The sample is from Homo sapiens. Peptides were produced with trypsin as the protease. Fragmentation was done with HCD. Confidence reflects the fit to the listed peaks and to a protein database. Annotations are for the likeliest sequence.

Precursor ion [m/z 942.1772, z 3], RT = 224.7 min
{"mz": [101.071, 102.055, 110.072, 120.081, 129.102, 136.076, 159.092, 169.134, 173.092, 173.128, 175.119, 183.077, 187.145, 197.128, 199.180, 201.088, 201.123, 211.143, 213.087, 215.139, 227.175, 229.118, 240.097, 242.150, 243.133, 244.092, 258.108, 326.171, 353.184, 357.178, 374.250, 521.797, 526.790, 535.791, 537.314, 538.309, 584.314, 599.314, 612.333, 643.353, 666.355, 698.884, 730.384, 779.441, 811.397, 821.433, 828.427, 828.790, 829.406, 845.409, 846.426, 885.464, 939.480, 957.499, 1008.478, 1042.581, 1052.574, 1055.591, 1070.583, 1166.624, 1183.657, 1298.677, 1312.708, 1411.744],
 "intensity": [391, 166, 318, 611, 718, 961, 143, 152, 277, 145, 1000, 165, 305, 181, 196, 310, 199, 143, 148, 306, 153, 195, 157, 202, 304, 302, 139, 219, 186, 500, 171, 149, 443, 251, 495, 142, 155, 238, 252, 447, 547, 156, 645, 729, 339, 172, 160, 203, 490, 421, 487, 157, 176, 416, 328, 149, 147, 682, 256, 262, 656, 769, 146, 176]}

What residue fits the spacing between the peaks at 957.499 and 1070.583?
The spacing of 113.084 matches leucine or isoleucine (L/I), whose residue mass is 113.084.

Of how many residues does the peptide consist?
Number of residues: 23.

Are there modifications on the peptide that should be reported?
No.

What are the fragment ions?
101.071 is imm. Q, 102.055 is a1+, 136.076 is imm. Y, 173.092 is a2+, 175.119 is y1+, 183.077 is b2-H2O+, 187.145 is internal TI-CO, 197.128 is internal TI-H2O, 199.180 is internal LL-CO, 201.088 is b2+, 201.123 is internal ID-CO, 215.139 is internal TI, 227.175 is internal LL, 229.118 is internal ID, 242.150 is internal QL, 243.133 is internal LE, 244.092 is internal DQ, 357.178 is internal IDQ, 374.250 is y3+, 526.790 is b9-H2O++, 535.791 is b9++, 537.314 is y4+, 599.314 is b5+, 666.355 is y5+, 779.441 is y6+, 811.397 is b7-H2O+, 821.433 is b14++, 829.406 is b7+, 885.464 is b15++, 939.480 is b8-H2O+, 957.499 is b8+, 1042.581 is a9+, 1052.574 is b9-H2O+, 1055.591 is y8+, 1070.583 is b9+, 1166.624 is b10-NH3+, 1183.657 is b10+, 1298.677 is y10+, 1312.708 is b11+, 1411.744 is y11+

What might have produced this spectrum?
EALERTEKLLETIDQLYLEYAKR (firm, 99%)

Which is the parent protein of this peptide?
Alpha-actinin-1 (ACTN1, P12814), residues 495 to 517.

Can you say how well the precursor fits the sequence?
The m/z calculates to 942.1746, so the error is +2.8 ppm.

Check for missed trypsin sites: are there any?
Missed after R5, K8 and K22; count 3.